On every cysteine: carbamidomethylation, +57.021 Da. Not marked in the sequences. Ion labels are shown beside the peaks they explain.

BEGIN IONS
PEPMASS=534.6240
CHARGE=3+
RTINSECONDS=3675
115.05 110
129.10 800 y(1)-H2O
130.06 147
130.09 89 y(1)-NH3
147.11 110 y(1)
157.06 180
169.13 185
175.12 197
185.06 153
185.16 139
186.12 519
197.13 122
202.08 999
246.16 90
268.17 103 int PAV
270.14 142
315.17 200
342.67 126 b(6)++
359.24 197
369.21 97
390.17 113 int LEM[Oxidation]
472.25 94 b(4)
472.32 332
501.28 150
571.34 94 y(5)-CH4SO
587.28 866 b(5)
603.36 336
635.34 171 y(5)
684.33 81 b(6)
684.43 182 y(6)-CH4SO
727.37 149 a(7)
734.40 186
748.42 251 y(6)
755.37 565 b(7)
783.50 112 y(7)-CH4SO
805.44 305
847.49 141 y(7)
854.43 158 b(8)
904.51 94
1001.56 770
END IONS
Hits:
#1 DRTVDPAVLEM[Oxidation]LVK - almost certain
Mods: oxidation on M11
Elemental formula: C69H120N18O23S
Monoisotopic mass: 1600.8494 Da
Mass error: +0.5 ppm
Cleavages seen: 7 of 13
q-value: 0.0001
Observed mass: 1600.850 Da
Order taken from the database: D1-V4, E10-V13
Another precursor seems to contribute: SNIVGKPVAMMLLAR, 3+, precursor 533.97. Ions: 175.12 [y(1)] | 202.08 [b(2)] | 246.16 [y(2)] | 315.17 [b(3)] | 359.24 [y(3)] | 472.32 [y(4)] | 603.36 [y(5)] | 734.40 [y(6)] | 805.44 [y(7)] | 904.51 [y(8)] | 1001.56 [y(9)]

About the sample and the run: Sample: Moorella thermoacetica ATCC 39073. The study asks how sporulation temperature affects the structure and protein composition of Moorella thermoacetica spores. Spores were produced at the optimal (55 °C) or low-limit (45 °C) temperature, and total spore protein extracts were compared by label-free shotgun proteomics on three biological replicates per temperature. Experimental condition: strain: ATCC 39073; material: spores; treatment: sporulation at 55 °C; medium: meat liver agar; extract: total spore protein extract. Peptides were produced with trypsin as the protease. MS instrument: Exactive Plus | fragmentation: HCD.